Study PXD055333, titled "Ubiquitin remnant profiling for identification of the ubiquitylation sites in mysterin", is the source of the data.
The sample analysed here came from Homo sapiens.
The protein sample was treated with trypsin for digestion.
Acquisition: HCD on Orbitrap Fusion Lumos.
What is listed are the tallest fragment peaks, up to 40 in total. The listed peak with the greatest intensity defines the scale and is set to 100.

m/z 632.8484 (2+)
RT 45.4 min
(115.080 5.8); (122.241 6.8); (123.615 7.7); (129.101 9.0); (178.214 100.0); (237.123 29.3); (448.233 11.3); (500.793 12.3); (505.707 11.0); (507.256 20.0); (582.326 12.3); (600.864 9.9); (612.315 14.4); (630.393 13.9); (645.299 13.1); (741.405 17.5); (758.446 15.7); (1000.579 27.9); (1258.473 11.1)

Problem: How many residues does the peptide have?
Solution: Its length is 9 residues.

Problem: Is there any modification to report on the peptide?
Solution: Yes. To report: a diglycine remnant of ubiquitin on K3.

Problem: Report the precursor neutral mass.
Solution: A neutral mass of 1263.682 Da follows from (m/z − 1.00728) × 2.

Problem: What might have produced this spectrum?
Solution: {"TYK[GG]QLLQEK": "99%"}

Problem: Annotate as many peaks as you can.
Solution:
129.10,y1-18
237.12,a2
500.79,y7^2+
507.26,b3
582.33,y8^2+
741.41,y6-17
758.45,y6
1000.58,y7

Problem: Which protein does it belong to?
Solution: Ephexin-1 (NGEF, Q8N5V2), residues 376 to 384.

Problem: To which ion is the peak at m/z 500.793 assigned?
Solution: The identity of the m/z 500.793 peak is y7^2+: the last 7 residues (KQLLQEK), charge 2+.

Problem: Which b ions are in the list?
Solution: b3.